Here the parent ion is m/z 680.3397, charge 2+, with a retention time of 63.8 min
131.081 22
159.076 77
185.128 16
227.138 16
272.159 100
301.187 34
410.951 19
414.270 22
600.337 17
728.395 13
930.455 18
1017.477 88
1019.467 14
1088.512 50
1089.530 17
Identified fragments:
m/z 301.187: y3
m/z 414.270: y4
m/z 600.337: y6
m/z 728.395: y7
m/z 930.455: y9
m/z 1017.477: y10
m/z 1088.512: y11
m/z 159.076: b2
m/z 272.159: b3
m/z 227.138: y2-NH3
m/z 131.081: a2
m/z 185.128: int(AL)
Suggested sequence: SALASDSQADIGPK
ID confidence: 0.99
Runners-up: none
Elemental formula: C56H94N16O23
Monoisotopic mass: 1358.6678 Da
Precursor mass error: -2.2 ppm
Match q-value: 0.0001
Source protein: Secreted protein (THAPSDRAFT_2343, B8BU34)
Precursor neutral mass: 1358.665 Da

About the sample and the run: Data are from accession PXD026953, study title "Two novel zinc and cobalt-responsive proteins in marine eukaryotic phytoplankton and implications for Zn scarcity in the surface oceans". The study asks how marine diatoms respond at the proteome level to scarce zinc and cobalt, and identifies two Zn/Co responsive proteins (ZCRP-A and ZCRP-B). In this dataset, Thalassiosira pseudonana cultures grown with added zinc (no cobalt) or with a range of added cobalt (no zinc) were analysed by label-free global proteomics. Conditions of this sample: organism: Thalassiosira pseudonana; strain: CCMP1335; material: whole cells; treatment: zinc added (no cobalt); time: log phase; medium: EDTA-buffered trace metal seawater medium. Enzyme used for proteolysis: trypsin. Acquisition was done on Q Exactive.